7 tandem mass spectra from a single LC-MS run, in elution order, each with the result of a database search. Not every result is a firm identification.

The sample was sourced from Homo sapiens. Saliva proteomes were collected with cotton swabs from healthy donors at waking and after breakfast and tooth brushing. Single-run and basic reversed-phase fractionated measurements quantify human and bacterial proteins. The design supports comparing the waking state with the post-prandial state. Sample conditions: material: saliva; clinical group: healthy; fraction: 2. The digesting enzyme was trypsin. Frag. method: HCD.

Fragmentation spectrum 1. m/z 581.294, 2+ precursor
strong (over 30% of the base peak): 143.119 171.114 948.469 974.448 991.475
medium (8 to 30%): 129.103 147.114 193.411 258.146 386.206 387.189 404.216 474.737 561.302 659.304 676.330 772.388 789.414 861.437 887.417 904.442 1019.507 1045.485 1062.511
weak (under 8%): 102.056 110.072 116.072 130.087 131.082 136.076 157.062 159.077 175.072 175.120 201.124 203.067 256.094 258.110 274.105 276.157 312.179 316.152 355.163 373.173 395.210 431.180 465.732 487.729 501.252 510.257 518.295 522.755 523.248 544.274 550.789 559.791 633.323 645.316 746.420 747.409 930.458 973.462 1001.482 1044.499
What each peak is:
mz,ion
147.114,y1
276.157,y2
561.302,y4
676.330,y5
789.414,y6
395.210,y6++
904.442,y7
991.475,y8
1062.511,y9
171.114,b2
258.146,b3
373.173,b4
129.103,y1-H2O
130.087,y1-NH3
387.189,y3-H2O
544.274,y4-NH3
659.304,y5-NH3
772.388,y6-NH3
386.206,y6-H2O++
887.417,y7-NH3
973.462,y8-H2O
974.448,y8-NH3
487.729,y8-NH3++
1044.499,y9-H2O
1045.485,y9-NH3
522.755,y9-H2O++
523.248,y9-NH3++
355.163,b4-H2O
143.119,a2
131.082,internal AS-CO
159.077,internal AS
175.072,internal SD-CO
203.067,internal SD
256.094,internal ASD-H2O
274.105,internal ASD
316.152,internal SDL
431.180,internal SDLD
102.056,immonium E
Plausible peptides:
* VASDLDRQ(deam)EK (more likely than not, 75%)
* VASDLDR(cit)QEK (less likely, 25%)
Too few site-determining ions to place the modification firmly.

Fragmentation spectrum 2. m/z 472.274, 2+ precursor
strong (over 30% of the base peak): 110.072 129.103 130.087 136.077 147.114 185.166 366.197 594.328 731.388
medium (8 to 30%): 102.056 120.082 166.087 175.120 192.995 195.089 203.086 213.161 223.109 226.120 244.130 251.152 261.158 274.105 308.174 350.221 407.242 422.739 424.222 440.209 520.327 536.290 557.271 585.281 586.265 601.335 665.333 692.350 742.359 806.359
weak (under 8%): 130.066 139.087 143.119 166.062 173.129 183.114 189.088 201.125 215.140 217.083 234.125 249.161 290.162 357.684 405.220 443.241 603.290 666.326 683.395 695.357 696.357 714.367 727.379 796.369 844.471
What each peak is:
mz,ion
147.114,y1
261.158,y2
424.222,y3
594.328,y5
731.388,y6
366.197,y6++
844.471,y7
422.739,y7++
213.161,b2
350.221,b3
407.242,b4
520.327,b5
683.395,b6
129.103,y1-H2O
130.087,y1-NH3
244.130,y2-NH3
714.367,y6-NH3
357.684,y6-NH3++
185.166,a2
195.089,internal HG
251.152,internal LH
308.174,internal LHG
110.072,immonium H
136.077,immonium Y
Plausible peptides:
* VLHGLYNK (almost certain, 99%)

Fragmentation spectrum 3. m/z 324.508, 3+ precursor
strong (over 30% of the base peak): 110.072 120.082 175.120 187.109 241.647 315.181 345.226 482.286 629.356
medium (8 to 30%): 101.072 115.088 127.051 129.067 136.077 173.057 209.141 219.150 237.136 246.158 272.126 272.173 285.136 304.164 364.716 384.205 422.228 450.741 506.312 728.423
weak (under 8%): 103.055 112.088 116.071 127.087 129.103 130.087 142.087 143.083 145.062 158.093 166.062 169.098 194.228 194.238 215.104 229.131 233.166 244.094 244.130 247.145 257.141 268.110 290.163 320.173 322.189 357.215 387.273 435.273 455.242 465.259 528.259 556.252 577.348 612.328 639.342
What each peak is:
mz,ion
175.120,y1
246.158,y2
345.226,y3
482.286,y4
241.647,y4++
629.356,y5
315.181,y5++
728.423,y6
364.716,y6++
422.228,y7++
450.741,y8++
129.067,b2
244.094,b3
158.093,y1-NH3
229.131,y2-NH3
465.259,y4-NH3
612.328,y5-NH3
101.072,a2
145.062,internal GD-CO
173.057,internal GD
187.109,internal DV-CO
209.141,internal HV-CO
215.104,internal DV
219.150,internal VF-CO
237.136,internal HV
247.145,internal VF
257.141,internal FH-CO
272.126,internal GDV
285.136,internal FH
384.205,internal VFH
455.242,internal FHVA
110.072,immonium H
112.088,immonium R-NH3
120.082,immonium F
Plausible peptides:
* AGDVFHVAR (almost certain, 99%)

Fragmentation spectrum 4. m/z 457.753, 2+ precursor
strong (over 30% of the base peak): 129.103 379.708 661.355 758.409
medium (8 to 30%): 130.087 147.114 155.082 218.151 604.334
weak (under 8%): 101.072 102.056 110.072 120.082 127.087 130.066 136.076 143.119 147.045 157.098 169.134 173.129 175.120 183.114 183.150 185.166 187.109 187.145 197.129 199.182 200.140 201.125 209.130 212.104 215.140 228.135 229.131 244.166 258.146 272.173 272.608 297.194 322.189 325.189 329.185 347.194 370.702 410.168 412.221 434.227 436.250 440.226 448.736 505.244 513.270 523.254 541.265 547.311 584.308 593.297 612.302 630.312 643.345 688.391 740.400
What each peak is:
mz,ion
147.114,y1
218.151,y2
347.194,y3
434.227,y4
547.311,y5
604.334,y6
661.355,y7
758.409,y8
379.708,y8++
157.098,b1
130.087,y1-NH3
200.140,y2-H2O
201.125,y2-NH3
329.185,y3-H2O
643.345,y7-H2O
740.400,y8-H2O
370.702,y8-H2O++
129.103,a1
127.087,internal PG-CO
155.082,internal PG
212.104,internal PGG
228.135,internal GGL
258.146,internal GLS
325.189,internal PGGL
412.221,internal PGGLS
541.265,internal PGGLSE
102.056,immonium E
Plausible peptides:
* (carb)-IPGGLSEAK (almost certain, 99%)

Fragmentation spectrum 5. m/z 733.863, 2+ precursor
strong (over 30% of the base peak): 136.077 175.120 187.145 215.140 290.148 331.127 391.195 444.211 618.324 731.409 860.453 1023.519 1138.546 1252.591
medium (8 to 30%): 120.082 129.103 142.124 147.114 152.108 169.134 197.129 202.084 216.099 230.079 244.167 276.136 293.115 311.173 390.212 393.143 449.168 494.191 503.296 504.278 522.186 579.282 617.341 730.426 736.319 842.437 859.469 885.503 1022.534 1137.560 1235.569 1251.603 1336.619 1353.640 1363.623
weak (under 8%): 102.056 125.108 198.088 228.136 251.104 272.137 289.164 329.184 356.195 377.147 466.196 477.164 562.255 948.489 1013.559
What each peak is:
mz,ion
175.120,y1
289.164,y2
390.212,y3
503.296,y4
618.324,y5
731.409,y6
860.453,y7
1023.519,y8
1138.546,y9
1252.591,y10
1353.640,y11
215.140,b2
329.184,b3
444.211,b4
736.319,b6
272.137,y2-NH3
842.437,y7-H2O
1235.569,y10-NH3
1336.619,y11-NH3
197.129,b2-H2O
311.173,b3-H2O
187.145,a2
198.088,internal TN-H2O
202.084,internal ND-CO
216.099,internal TN
230.079,internal ND
293.115,internal YE
331.127,internal TND
393.143,internal NDY
494.191,internal TNDY
522.186,internal NDYE
102.056,immonium E
136.077,immonium Y
Plausible peptides:
* LTNDYELN(deam)ITNR (highly likely, 90%)
* LTNDYELNITN(deam)R (less likely, 5%)
Too few site-determining ions to place the modification firmly.

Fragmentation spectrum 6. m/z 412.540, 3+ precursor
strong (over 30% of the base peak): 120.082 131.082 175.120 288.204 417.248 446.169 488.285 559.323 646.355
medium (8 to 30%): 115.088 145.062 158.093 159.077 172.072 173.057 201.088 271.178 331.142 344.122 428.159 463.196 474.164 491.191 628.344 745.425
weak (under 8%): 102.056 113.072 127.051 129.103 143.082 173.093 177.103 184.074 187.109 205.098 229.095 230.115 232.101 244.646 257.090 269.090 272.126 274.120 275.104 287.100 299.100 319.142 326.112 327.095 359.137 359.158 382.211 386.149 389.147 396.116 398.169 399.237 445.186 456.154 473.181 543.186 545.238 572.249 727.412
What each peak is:
mz,ion
175.120,y1
288.204,y2
417.248,y3
488.285,y4
244.646,y4++
559.323,y5
646.355,y6
745.425,y7
173.057,b2
287.100,b3
344.122,b4
491.191,b5
158.093,y1-NH3
271.178,y2-NH3
399.237,y3-H2O
628.344,y6-H2O
727.412,y7-H2O
269.090,b3-H2O
326.112,b4-H2O
327.095,b4-NH3
473.181,b5-H2O
474.164,b5-NH3
572.249,b6-H2O
145.062,a2
463.196,a5
115.088,internal AA-CO
131.082,internal SA-CO
143.082,internal AA
159.077,internal SA
172.072,internal GN
173.093,internal AE-CO
177.103,internal GF-CO
187.109,internal VS
201.088,internal AE
205.098,internal GF
229.095,internal GNG
230.115,internal SAA
272.126,internal AAE
319.142,internal NGF
359.158,internal SAAE
102.056,immonium E
120.082,immonium F
Plausible peptides:
* DGNGFVSAAELR (almost certain, 99%)

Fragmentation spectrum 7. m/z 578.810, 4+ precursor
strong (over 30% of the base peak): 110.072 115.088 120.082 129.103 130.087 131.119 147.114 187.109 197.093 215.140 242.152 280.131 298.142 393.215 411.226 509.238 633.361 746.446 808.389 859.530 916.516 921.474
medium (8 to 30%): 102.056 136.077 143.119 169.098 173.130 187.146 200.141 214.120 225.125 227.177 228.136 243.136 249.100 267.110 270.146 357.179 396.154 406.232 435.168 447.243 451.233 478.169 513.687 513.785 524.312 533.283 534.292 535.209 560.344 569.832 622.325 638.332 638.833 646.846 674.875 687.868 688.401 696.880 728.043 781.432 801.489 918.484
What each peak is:
mz,ion
147.114,y1
781.432,y6
918.484,y7
533.283,y8++
646.846,y10++
243.136,b2
509.238,b4
622.325,b5
808.389,b7
921.474,b8
129.103,y1-H2O
130.087,y1-NH3
451.233,y7-NH3++
638.332,y10-NH3++
687.868,y11-NH3++
225.125,b2-H2O
215.140,a2
396.154,internal EEH
102.056,immonium E
110.072,immonium H
120.082,immonium F
136.077,immonium Y
638.833,y10-NH3++ isotope
Plausible peptides:
* LEEHLEGIVNIFHQ(deam)YSVRK (almost certain, 98%)